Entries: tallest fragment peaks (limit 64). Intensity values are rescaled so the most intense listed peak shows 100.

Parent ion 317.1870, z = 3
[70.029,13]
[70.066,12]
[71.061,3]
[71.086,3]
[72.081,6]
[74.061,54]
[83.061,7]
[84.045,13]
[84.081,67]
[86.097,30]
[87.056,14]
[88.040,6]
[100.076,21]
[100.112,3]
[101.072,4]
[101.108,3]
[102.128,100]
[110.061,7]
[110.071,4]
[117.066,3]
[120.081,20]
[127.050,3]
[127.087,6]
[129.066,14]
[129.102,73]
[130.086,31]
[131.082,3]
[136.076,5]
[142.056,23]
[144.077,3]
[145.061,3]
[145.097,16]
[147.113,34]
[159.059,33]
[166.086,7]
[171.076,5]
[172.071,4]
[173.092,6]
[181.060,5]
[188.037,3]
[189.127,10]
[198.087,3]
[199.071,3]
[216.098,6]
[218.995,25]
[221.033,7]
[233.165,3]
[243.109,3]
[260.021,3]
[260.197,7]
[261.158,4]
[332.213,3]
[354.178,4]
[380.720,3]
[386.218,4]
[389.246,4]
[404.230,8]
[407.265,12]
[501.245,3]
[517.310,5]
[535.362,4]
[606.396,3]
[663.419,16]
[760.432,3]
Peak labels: {"74.061": "y1++", "84.081": "imm K-NH3", "86.097": "imm L/I", "87.056": "imm N", "101.108": "imm K", "120.081": "imm F", "129.102": "y1-H2O+", "130.086": "y1-NH3+", "145.097": "a2+", "147.113": "y1+", "173.092": "b2+", "243.109": "internal-NGA", "260.197": "y2+", "332.213": "y6++", "380.720": "y7-NH3++", "404.230": "internal-GAKF", "407.265": "y3+", "535.362": "y4+", "606.396": "y5+", "663.419": "y6+", "760.432": "y7-NH3+"}
Candidate: ATNGAKFLK, probability 0.99
Modifications: none
Calculated mass: 948.5393 Da
Share of listed intensity explained: 50%
Bonds covered: 7 of 8
Species: Homo sapiens
Measured neutral mass: 948.539 Da
Order not shown by the fragments: A1-T2

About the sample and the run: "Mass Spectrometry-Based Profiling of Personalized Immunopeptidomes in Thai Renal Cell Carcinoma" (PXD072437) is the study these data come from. Species: Homo sapiens. Tissue pulverised and lysed; HLA class I complexes immunopurified with W6/32 antibody on Protein G; peptides eluted in 10% acetic acid; offline RP-HPLC into 11 pooled fractions; nano LC-MS/MS on Q Exactive, label-free. Sample details: material: kidney tumour tissue; clinical group: renal cell carcinoma; extract: HLA class I immunopeptides (W6/32 immunoprecipitation); fraction: 11. The peptides were measured without protease digestion. MS/MS acquired on Q Exactive HF.